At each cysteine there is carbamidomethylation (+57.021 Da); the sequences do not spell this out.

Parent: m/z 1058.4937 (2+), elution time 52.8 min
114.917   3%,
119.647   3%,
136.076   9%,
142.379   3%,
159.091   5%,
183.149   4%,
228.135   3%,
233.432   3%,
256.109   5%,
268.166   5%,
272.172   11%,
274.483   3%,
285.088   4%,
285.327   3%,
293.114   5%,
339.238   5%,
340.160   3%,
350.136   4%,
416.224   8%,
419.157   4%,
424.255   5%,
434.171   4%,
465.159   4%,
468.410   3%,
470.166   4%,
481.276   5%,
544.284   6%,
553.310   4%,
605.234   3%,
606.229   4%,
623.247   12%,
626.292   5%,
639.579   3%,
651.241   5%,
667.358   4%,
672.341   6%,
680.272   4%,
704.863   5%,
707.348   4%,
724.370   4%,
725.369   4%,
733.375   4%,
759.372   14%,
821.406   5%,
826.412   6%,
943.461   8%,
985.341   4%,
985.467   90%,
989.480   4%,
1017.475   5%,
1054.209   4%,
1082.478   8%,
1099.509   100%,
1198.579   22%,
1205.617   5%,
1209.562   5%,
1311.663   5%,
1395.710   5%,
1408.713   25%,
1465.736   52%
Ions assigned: 272.172 y2, 416.224 y4, 544.284 y5, 672.341 y6, 759.372 y7, 985.467 y9, 1099.509 y10, 1198.579 y11, 1311.663 y12, 1408.713 y13, 704.863 y13(2+), 1465.736 y14, 733.375 y14(2+), 826.412 y15(2+), 293.114 b2, 350.136 b3, 465.159 b4, 651.241 b5, 1017.475 b9, 1082.478 y10-NH3, 724.370 y14-H2O(2+), 623.247 a5, 268.166 internal GPL, 424.255 internal PLVN, 136.076 imm Y, 159.091 imm W
Match: YEGN(+0.98)WGPLVNPESQQGSPR
Confidence: confident
Modifications: deamidation on N4
Elemental formula: C92H134N26O32
Theoretical neutral mass: 2114.9657 Da
Share of listed intensity explained: 76%
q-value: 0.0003

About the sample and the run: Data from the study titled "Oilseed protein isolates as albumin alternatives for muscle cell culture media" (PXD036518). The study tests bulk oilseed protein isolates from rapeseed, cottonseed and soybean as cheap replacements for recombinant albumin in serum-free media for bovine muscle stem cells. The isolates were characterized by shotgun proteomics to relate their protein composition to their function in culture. Sample details: organism: Glycine max; material: soybean protein isolate; extract: alkaline extraction, acid precipitation, soluble at pH 7.2, ultrafiltration 3 kDa. The digest was prepared with trypsin. Mass spectrometer: Orbitrap Exploris 480. Fragmentation method: HCD.